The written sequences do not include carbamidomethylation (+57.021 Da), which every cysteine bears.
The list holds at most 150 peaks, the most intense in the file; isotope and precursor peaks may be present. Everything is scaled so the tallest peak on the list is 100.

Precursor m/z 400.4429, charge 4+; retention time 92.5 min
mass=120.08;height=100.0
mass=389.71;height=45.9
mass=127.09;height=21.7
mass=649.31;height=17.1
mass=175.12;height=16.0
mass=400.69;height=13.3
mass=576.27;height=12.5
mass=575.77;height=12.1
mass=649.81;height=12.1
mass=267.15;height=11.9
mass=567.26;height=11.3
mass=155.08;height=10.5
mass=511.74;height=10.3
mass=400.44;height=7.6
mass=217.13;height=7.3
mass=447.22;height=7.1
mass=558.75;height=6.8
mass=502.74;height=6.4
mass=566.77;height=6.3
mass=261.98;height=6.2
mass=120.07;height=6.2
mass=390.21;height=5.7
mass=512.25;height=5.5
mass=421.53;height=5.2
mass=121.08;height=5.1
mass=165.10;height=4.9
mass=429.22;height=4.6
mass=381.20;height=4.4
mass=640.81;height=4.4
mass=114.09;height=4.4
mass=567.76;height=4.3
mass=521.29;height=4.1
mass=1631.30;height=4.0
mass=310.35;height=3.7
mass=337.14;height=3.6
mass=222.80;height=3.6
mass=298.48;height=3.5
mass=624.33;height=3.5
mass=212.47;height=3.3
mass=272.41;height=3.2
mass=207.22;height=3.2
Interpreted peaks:
* 175.12 = y1 +R
* 389.71 = y5(2+)
* 447.22 = y6(2+) +D
* 298.48 = y6(3+)
* 511.74 = y7(2+) +E
* 575.77 = y8(2+) +Q
* 649.31 = y9(2+) +F
* 155.08 = b2 +GP
* 624.33 = y4-NH3
* 381.20 = y5-NH3(2+)
* 502.74 = y7-H2O(2+)
* 566.77 = y8-H2O(2+)
* 567.26 = y8-NH3(2+)
* 127.09 = a2
* 400.44 = p(4+)
* 120.08 = immonium F
* 121.08 = immonium F isotope
* 390.21 = y5(2+) isotope
* 400.69 = p(4+) isotope
* 567.76 = y8-NH3(2+) isotope
* 576.27 = y8(2+) isotope
* 649.81 = y9(2+) isotope
Interpretation: GPFFQEDHYFRR (almost certain, 99%)
Mods: none | Formula: C75H99N21O19 | Bonds covered: 7 of 11 | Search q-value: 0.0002 | Precursor neutral mass: 1597.742 Da

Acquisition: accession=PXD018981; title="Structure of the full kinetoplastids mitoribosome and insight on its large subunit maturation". The study's record names Leishmania tarentolae and Trypanosoma cruzi cruzi. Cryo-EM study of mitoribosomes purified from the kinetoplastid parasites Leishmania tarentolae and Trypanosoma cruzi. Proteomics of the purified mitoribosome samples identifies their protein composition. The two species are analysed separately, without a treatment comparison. Protein cleavage by trypsin. Measured on Q Exactive.